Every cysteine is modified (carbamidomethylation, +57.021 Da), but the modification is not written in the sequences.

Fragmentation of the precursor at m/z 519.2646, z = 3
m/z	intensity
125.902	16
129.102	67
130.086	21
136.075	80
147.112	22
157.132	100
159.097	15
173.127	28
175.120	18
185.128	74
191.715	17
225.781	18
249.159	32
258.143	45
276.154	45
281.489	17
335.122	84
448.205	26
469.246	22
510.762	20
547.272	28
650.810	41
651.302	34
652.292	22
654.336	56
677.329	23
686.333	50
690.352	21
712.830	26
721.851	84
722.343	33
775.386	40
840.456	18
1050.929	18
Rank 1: IAAGENHLVM[+15.9949]LDEK
ID confidence: high
Modifications: oxidation on M10
Error: +0.5 ppm
Explained intensity: 48%
Protein: Regulator of chromosome condensation (ran-3, Q18211)
Residues: 305-318
Species: Caenorhabditis elegans
Order taken from the database: G4-V9, M10-D12
What each peak is: 147.112 [y1]; 276.154 [y2]; 651.302 [y5]; 650.810 [y11++]; 686.333 [y12++]; 721.851 [y13++]; 185.128 [b2]; 129.102 [y1-H2O]; 130.086 [y1-NH3]; 258.143 [y2-H2O]; 677.329 [y12-H2O++]; 157.132 [a2]

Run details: Biological source: Caenorhabditis elegans. Conditions of this sample: material: embryos; treatment: heat stress (26 °C); extract: GFP-Trap immunoprecipitation. The digest was prepared with trypsin. Instrument = Orbitrap Exploris 480; fragmentation = HCD.